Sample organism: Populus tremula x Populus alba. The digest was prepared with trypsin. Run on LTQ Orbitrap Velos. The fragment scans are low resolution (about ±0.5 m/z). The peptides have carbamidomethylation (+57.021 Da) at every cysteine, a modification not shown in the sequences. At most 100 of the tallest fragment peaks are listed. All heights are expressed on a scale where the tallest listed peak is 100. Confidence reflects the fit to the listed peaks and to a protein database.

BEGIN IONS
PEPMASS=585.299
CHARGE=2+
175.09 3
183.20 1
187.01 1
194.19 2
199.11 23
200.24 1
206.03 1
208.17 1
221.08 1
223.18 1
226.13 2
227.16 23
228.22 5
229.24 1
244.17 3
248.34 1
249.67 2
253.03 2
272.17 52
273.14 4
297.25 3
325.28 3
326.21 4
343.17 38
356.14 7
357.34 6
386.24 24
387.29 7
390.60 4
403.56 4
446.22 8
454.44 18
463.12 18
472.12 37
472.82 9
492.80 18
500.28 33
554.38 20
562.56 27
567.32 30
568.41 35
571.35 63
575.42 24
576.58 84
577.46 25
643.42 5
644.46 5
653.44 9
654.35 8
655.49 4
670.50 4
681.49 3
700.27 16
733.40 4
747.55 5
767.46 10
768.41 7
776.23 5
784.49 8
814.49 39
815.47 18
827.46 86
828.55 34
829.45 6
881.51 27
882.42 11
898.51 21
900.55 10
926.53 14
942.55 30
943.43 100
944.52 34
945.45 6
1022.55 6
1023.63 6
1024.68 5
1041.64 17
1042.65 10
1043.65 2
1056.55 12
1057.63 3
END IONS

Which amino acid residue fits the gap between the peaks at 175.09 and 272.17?
Observed 97.08, residue mass 97.05, matched to proline (P).

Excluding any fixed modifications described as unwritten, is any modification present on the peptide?
Modifications to report: none.

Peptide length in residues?
Peptide length = 10 residues.

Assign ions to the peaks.
175.09 [y1] | 272.17 [y2] | 386.24 [y3] | 500.28 [y4] | 571.35 [y5] | 700.27 [y6] | 814.49 [y7] | 943.43 [y8] | 472.12 [y8 2+] | 1056.55 [y9] | 227.16 [b2] | 356.14 [b3] | 670.50 [b6] | 784.49 [b7] | 898.51 [b8] | 554.38 [y5-NH3] | 767.46 [b7-NH3] | 881.51 [b8-NH3] | 199.11 [a2] | 576.58 [precursor-H2O 2+] | 387.29 [y3 M+1] | 815.47 [y7 M+1] | 882.42 [b8-NH3 M+1] | 944.52 [y8 M+1] | 1057.63 [y9 M+1]

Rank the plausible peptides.
ILENEANNPR
Assignment confidence: 99%

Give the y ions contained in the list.
y1, y2, y3, y4, y5, y6, y7, y8 and y9.

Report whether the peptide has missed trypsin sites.
No missed cleavages.